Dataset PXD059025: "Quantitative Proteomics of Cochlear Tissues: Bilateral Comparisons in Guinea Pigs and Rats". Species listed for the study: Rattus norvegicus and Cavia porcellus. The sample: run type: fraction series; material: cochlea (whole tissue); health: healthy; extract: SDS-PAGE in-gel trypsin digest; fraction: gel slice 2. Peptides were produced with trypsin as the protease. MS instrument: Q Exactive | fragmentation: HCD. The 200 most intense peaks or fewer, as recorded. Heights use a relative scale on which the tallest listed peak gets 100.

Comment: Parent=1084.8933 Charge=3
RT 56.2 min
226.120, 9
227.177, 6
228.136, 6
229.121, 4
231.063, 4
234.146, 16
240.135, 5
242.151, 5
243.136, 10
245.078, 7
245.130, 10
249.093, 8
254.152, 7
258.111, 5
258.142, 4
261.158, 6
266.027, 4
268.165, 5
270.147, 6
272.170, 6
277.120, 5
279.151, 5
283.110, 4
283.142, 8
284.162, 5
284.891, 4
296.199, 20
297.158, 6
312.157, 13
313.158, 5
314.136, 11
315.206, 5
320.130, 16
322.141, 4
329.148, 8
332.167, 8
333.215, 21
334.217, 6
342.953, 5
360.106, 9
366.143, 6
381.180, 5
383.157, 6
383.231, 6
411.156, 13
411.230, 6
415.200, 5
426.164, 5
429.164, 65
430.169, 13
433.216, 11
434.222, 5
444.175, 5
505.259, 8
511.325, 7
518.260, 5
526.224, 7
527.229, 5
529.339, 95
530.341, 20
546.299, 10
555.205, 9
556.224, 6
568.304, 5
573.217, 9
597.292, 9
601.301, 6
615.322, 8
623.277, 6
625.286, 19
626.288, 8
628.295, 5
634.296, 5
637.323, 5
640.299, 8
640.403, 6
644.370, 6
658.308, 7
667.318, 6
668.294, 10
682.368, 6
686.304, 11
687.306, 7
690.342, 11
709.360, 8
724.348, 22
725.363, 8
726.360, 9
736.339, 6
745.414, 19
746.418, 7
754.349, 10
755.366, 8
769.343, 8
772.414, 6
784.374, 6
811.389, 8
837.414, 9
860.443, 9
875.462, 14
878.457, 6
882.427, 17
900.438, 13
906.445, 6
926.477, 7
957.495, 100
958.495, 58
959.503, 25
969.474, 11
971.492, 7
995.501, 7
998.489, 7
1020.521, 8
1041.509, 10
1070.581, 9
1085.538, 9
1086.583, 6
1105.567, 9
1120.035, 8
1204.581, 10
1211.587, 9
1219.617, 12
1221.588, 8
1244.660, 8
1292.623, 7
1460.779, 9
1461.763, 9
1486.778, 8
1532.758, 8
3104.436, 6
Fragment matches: {"234.146": "y2", "296.199": "int PVV", "312.157": "int DPV", "313.158": "int DPV iso1", "314.136": "int PDT", "315.206": "y3-H2O", "320.130": "int TM(ox)A", "322.141": "int SAY", "329.148": "b4", "332.167": "int M(ox)AL", "333.215": "y3", "334.217": "y3 iso1", "360.106": "int DDE", "383.231": "int PVVS", "411.230": "int DPVV", "426.164": "b5-H2O", "429.164": "int PDTD", "430.169": "int PDTD iso1", "433.216": "int ITM(ox)A", "434.222": "int ITM(ox)A iso1", "444.175": "b5", "511.325": "y5-H2O", "529.339": "y5", "530.341": "y5 iso1", "555.205": "b6-H2O", "573.217": "b6", "625.286": "int PDTDPV", "626.288": "int PDTDPV iso1", "644.370": "y6", "658.308": "a7", "668.294": "b7-H2O", "686.304": "b7", "687.306": "b7 iso1", "745.414": "y7", "746.418": "y7 iso1", "769.343": "b8-H2O", "860.443": "y8", "882.427": "b9-H2O", "900.438": "b9", "957.495": "y9", "958.495": "y9 iso1", "959.503": "y9 iso2", "1070.581": "y10", "1486.778": "y14"}
Matches:
1) GGVDDEITLSAYITM(ox)ALLESSLPDTDPVVSK | 90%
Formula: C141H230N32O53S | Bonds covered: 14 of 30 | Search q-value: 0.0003 | Neutral mass: 3251.658 Da | Residues the ladder does not order: G1-D4, T8-L9, S10-L17, L18-S21, P27-V28, S30-K31